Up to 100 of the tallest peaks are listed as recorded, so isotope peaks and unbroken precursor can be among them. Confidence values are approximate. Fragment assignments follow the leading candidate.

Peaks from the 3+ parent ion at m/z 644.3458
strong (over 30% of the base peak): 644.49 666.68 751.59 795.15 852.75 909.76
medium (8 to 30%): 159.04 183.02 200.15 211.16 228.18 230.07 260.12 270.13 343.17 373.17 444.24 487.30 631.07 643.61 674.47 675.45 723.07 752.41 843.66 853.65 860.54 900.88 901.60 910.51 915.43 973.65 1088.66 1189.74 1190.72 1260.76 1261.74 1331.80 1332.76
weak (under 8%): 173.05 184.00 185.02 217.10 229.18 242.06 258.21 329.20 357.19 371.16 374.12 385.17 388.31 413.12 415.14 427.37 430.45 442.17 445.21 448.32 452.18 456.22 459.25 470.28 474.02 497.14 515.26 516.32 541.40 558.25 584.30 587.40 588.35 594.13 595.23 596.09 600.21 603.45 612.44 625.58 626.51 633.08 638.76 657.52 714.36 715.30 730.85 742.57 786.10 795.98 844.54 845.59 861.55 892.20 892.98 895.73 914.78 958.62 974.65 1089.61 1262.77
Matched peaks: 260.12 y(2), 388.31 y(3), 587.40 y(5), 674.47 y(6), 860.54 y(7), 973.65 y(8), 1088.66 y(9), 1189.74 y(10), 1260.76 y(11), 631.07 y(11) 2+, 1331.80 y(12), 666.68 y(12) 2+, 723.07 y(13) 2+, 751.59 y(14) 2+, 795.15 y(15) 2+, 852.75 y(16) 2+, 909.76 y(17) 2+, 228.18 b(2), 343.17 b(3), 487.30 b(5), 958.62 b(10), 211.16 b(2)-NH3, 470.28 b(5)-NH3, 200.15 a(2), 159.04 imm W, 588.35 y(5) M+1, 675.45 y(6) M+1, 861.55 y(7) M+1, 974.65 y(8) M+1, 1089.61 y(9) M+1, 1190.72 y(10) M+1, 1261.74 y(11) M+1, 1332.76 y(12) M+1
Proposed peptide: INDSGLAATDLWSAQKIK (firm)
PTMs: none; Formula: C85H139N23O28; Calculated monoisotopic mass: 1930.0160 Da; Precursor error: -0.2 ppm; Explained intensity: 59%; Bond coverage: 15 of 17; Protein: Major tropism determinant N-terminal domain-containing protein (Ccel_1095, B8HZV4); Location: 151-168; Protein's organism: Ruminiclostridium cellulolyticum

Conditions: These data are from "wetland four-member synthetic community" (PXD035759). Conditions of this sample: organism: Ruminiclostridium cellulolyticum + Desulfovibrio vulgaris + Methanospirillum hungatei + Methanosaeta concilii; strain: H10 + Hildenborough + JF-1 + GP6; material: cells (quad-culture cell pellet); medium: modified VM medium with 10 g/L cellulose. Proteins were subjected to digestion with trypsin. Fragmentation was carried out by HCD, with LTQ Orbitrap Elite as the instrument. Fragments were measured at unit resolution, so match them within 0.5 m/z.